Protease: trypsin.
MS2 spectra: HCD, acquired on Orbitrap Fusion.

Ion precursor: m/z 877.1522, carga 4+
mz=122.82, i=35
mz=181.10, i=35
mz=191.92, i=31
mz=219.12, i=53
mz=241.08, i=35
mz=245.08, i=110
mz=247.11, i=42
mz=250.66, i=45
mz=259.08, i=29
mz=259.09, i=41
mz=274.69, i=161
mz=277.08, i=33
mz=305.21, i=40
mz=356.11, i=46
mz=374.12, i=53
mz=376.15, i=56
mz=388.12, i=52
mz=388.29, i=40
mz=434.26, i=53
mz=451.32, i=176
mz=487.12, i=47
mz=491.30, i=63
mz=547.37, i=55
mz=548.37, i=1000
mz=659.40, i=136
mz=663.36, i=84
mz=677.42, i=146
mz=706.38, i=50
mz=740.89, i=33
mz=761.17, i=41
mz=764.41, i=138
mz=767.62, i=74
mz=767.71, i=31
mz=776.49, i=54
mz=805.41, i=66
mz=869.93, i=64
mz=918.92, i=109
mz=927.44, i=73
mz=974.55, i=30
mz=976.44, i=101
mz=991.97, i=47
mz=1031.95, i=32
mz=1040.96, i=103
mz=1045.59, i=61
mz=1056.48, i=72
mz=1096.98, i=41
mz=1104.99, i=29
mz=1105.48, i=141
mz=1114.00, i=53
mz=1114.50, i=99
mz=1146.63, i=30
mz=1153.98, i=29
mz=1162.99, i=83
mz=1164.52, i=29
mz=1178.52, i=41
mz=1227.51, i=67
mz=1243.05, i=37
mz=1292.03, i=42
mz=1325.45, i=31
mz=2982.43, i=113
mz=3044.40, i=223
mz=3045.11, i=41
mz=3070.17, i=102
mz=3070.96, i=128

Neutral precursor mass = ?
That works out to 3504.580 Da: (m/z − 1.00728) × 4.

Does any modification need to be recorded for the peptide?
Yes. To be listed: a TMTpro tag on the N-terminus, phosphorylation on S11, oxidation on M20 and a TMTpro tag on K24.

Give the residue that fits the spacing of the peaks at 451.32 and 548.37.
For a gap of 97.05, the match is proline (P), with residue mass 97.05.

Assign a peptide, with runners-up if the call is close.
(+304.21)-ETQTPLATHQS(+79.97)EEDEEDEEM(+15.99)VEPK(+304.21) (near certain, 98%)

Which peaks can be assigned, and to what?
219.12: internal M(+15.99)V-CO, 241.08: internal EE-H2O, 245.08: internal ED, 247.11: internal M(+15.99)V, 259.08: internal EM(+15.99)-H2O, 259.09: internal EE, 274.69: y2++, 277.08: internal EM(+15.99), 305.21: whole tag, 356.11: internal EED-H2O, 374.12: internal EED, 376.15: internal EM(+15.99)V, 434.26: b1, 451.32: y1, 548.37: y2, 659.40: y3-H2O, 663.36: b3, 677.42: y3, 706.38: b10++, 740.89: b11-H3PO4++, 764.41: b4, 776.49: y4, 805.41: b12-H3PO4++, 869.93: b13-H3PO4++, 918.92: b13++, 927.44: b14-H3PO4++, 974.55: b6, 976.44: b14++, 991.97: b15-H3PO4++, 1031.95: b15-H2O++, 1040.96: b15++, 1045.59: b7, 1056.48: b16-H3PO4++, 1105.48: b16++, 1114.00: b17-H3PO4++, 1114.50: b17-H3PO4++ isotope, 1146.63: b8, 1153.98: b17-H2O++, 1162.99: b17++, 1178.52: b18-H3PO4++, 1227.51: b18++, 1243.05: b19-H3PO4++, 1292.03: b19++

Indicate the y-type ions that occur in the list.
y1, y2, y3 and y4.

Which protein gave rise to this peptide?
Cytoplasmic dynein 1 intermediate chain 1 (Dync1i1, O88485), residues 152 to 175.

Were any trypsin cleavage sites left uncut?
No site was missed.

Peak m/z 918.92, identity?
The peak at m/z 918.92 is assigned to b13++, which represents the first 13 residues (ETQTPLATHQSEE), charge 2+.